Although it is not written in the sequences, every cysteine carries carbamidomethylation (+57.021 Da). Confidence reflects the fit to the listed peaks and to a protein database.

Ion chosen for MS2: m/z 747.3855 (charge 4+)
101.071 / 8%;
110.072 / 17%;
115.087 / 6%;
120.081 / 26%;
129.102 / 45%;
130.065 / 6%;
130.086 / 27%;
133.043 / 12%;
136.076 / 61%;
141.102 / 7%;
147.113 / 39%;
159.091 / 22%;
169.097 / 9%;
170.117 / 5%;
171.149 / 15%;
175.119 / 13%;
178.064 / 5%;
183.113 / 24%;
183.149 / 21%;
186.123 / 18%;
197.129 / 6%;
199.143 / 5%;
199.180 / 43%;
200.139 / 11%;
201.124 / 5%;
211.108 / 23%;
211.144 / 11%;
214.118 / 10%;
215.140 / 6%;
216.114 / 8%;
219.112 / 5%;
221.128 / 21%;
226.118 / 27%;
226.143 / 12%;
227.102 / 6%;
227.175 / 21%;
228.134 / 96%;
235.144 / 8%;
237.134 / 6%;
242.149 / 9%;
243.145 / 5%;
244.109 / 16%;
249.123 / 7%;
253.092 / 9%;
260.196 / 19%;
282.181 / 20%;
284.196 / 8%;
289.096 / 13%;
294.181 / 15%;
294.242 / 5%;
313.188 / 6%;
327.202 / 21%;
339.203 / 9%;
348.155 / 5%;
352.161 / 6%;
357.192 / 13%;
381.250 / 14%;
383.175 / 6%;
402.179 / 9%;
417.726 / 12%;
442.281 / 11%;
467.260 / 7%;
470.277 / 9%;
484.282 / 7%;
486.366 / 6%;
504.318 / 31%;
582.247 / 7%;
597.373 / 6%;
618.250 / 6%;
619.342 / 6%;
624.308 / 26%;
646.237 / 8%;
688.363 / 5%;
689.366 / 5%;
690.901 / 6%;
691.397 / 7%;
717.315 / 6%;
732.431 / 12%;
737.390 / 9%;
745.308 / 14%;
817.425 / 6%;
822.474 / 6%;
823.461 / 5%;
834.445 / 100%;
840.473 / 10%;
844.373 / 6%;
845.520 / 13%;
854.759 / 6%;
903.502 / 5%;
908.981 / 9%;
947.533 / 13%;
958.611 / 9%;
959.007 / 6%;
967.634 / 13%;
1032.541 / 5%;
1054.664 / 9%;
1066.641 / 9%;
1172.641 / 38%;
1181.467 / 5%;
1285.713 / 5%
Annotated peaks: 147.113 = y_1 | 260.196 = y_2 | 486.366 = y_4 | 967.634 = y_8 | 1054.664 = y_9 | 690.901 = y_11++ | 908.981 = y_15++ | 228.134 = b_2 | 327.202 = b_3 | 129.102 = y_1-H2O | 130.086 = y_1-NH3 | 211.108 = b_2-NH3 | 200.139 = a_2 | 313.188 = internal NVV | 348.155 = internal YSP | 352.161 = internal DHV | 110.072 = imm H | 120.081 = imm F | 136.076 = imm Y | 691.397 = y_11++ isotope
Candidate peptides: {"LNVVYTEDHVFSSDYYSPLRDLLLK": "probable"}
Modifications: none
Formula: C138H208N32O42
Calculated mass: 2985.5124 Da
Precursor error: +0.2 ppm
Share of listed intensity explained: 32%
Bonds covered: 9 of 24
Source protein: Ras GTPase-activating protein 3 (RASA3, Q14644)
Protein positions: 285-309
Organism: Homo sapiens

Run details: Organism(s): Homo sapiens. Enzyme: trypsin. Fragmentation technique: HCD.